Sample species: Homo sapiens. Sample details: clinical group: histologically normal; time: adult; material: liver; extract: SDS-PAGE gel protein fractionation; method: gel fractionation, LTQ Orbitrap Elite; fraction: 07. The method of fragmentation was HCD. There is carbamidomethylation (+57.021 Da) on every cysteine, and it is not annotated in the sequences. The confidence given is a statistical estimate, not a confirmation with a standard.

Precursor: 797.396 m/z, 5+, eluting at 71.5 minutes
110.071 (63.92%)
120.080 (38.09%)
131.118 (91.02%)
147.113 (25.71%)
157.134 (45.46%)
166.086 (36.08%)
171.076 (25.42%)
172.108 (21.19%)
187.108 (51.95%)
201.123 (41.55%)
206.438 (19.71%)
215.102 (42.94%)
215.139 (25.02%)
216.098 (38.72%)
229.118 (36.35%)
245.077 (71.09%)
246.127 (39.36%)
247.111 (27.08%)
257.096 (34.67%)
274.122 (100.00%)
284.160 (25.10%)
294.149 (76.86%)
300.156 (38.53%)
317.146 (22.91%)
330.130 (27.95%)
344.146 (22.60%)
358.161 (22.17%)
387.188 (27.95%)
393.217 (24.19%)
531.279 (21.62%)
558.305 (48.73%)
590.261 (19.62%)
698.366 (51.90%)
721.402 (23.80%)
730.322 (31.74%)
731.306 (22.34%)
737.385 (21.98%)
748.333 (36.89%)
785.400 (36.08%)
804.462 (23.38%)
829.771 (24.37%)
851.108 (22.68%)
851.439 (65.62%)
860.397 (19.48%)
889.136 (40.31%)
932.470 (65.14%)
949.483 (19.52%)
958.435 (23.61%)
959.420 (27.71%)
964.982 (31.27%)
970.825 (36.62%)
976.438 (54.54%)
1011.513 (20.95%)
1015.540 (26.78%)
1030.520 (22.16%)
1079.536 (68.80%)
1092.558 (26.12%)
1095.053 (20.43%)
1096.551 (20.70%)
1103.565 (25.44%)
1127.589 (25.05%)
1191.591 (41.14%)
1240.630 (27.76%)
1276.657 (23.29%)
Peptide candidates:
* LCTNTSALDVDEIASSTDRPHLVIGTHFFSPAHVM[Oxidation]K, probability 90%
Mods: oxidation on M35
Formula: C173H272N48O56S2
Bonds covered: 13 of 35
Source protein: Peroxisomal bifunctional enzyme (EHHADH, Q08426)
Residues: 406-441
Order not shown by the fragments: L1-C2, T3-T5, S6-A7, L8-D9, V10-I13, S15-H27, P31-H33
Identified fragments:
* 147.113 = y1 +K
* 294.149 = y2 +M[Oxidation]
* 393.217 = y3 +V
* 698.366 = y6 +PAH
* 785.400 = y7 +S
* 932.470 = y8 +F
* 1079.536 = y9 +F
* 1240.630 = y22^2
* 851.108 = y23^3 +A
* 274.122 = b2 +LC
* 590.261 = b5 +TNT
* 748.333 = b7 +SA
* 976.438 = b9 +LD
* 721.402 = y7-64
* 1015.540 = y9-64
* 730.322 = b7-18
* 731.306 = b7-17
* 958.435 = b9-18
* 959.420 = b9-17
* 246.127 = a2
* 300.156 = int(ALD)
* 317.146 = int(TNT)
* 330.130 = int(DVD)
* 344.146 = int(VDE)
* 358.161 = int(DEI)
* 387.188 = int(SALD)
* 110.071 = imm H
* 120.080 = imm F
* 851.439 = y23^3 13C